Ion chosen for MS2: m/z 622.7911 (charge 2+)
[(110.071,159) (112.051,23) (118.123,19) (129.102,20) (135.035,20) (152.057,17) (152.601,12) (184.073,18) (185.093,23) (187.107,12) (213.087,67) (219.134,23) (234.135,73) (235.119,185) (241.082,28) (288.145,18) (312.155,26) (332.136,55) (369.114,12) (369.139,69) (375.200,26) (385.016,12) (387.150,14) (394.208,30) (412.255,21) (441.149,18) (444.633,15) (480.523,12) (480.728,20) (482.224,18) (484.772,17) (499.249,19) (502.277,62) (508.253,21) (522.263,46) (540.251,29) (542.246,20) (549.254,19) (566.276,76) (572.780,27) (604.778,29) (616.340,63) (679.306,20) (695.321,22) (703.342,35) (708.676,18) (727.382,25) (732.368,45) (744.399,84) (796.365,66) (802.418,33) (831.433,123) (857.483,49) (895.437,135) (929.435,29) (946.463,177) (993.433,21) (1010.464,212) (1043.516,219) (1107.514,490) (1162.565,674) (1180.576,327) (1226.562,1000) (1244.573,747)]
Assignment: HPDVTEPM[+15.9949]RF - 99%
Error: +1.7 ppm
Share of listed intensity explained: 48%
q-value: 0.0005
Neutral mass: 1243.568 Da
Residues whose order the peaks leave open: P7-R9
What each peak is: {"110.07": "H immonium", "235.12": "b2", "312.16": "int PDV", "332.14": "b3-H2O", "502.28": "y4-CH4SO", "540.25": "b9++", "542.25": "int PDVTE", "549.25": "y4-NH3", "566.28": "y4", "679.31": "b6", "695.32": "y5", "732.37": "y6-CH4SO", "796.37": "y6", "831.43": "y7-CH4SO", "895.44": "y7", "946.46": "y8-CH4SO", "993.43": "y8-NH3", "1010.46": "y8", "1043.52": "y9-CH4SO", "1107.51": "y9", "1244.57": "parent"}

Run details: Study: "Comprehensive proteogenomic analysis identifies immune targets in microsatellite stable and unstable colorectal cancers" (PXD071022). Material from Homo sapiens was analysed. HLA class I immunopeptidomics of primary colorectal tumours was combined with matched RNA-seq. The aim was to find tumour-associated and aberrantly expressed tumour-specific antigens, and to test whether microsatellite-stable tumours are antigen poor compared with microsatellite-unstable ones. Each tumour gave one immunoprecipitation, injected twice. The sample: material: primary tumor tissue (rectum); clinical group: rectum adenocarcinoma; extract: HLA class I peptides (W6/32 immunoprecipitation). The peptides under study were measured in the absence of a protease digestion step. Instrument: Orbitrap Ascend.